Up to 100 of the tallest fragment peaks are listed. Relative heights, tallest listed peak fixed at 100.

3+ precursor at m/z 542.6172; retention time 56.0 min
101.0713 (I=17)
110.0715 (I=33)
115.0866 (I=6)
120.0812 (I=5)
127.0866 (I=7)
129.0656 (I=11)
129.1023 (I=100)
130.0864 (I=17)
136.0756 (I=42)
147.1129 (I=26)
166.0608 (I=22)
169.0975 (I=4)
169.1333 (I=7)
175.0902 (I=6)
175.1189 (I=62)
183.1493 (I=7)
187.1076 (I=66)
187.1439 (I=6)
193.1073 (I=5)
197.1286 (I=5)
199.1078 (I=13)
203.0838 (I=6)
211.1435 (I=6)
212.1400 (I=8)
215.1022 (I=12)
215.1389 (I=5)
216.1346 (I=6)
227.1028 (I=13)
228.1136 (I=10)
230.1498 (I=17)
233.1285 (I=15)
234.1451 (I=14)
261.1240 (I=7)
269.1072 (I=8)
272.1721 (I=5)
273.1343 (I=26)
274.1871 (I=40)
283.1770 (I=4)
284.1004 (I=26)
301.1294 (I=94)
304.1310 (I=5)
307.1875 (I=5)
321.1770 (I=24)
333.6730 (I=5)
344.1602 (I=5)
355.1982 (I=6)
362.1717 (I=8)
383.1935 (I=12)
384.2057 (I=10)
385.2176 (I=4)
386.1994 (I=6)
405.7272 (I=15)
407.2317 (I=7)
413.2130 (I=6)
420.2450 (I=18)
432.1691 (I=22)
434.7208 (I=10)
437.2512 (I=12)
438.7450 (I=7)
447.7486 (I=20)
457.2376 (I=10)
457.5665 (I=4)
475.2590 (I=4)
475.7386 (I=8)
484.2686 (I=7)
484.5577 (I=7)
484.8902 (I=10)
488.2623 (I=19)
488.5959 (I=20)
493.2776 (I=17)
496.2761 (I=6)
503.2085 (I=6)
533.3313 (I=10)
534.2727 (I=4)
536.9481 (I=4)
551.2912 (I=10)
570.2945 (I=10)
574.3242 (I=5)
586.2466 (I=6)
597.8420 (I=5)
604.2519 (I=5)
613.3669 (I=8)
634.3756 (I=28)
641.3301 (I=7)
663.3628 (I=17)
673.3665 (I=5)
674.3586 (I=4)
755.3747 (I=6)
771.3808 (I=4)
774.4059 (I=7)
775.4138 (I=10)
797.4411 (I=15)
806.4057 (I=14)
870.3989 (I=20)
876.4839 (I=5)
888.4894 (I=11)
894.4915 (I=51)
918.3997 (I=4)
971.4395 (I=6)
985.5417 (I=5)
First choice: YHMATKPYTIVSSK
Reliability: confident
Lower-ranked matches: none
Elemental formula: C74H116N18O21S | Theoretical neutral mass: 1624.8283 Da | Error: +0.9 ppm | Share of listed intensity explained: 48% | Bonds covered: 13 of 13 | Precursor neutral mass: 1624.830 Da | Order not shown by the fragments: none
Identified fragments: imm(H) 110.0715; y1-H2O 129.1023; y1-NH3 130.0864; imm(Y) 136.0756; y1 147.1129; y2-H2O 216.1346; y2 234.1451; a2 273.1343; b2 301.1294; internal MAT 304.1310; y3 321.1770; internal PYT-H2O 344.1602; internal PYT 362.1717; y4 420.2450; b3 432.1691; y8-H2O++ 438.7450; y8++ 447.7486; internal PYTI 475.2590; y13+++ 488.2623; y13+++ isotope 488.5959; b4 503.2085; y5 533.3313; p-NH3+++ 536.9481; internal PYTIV 574.3242; b5-H2O 586.2466; y11++ 597.8420; b5 604.2519; y6 634.3756; y12++ 663.3628; y7 797.4411; y8-H2O 876.4839; y8 894.4915

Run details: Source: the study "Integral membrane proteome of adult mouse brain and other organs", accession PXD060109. The sample analysed here came from Mus musculus. The digesting enzyme was trypsin.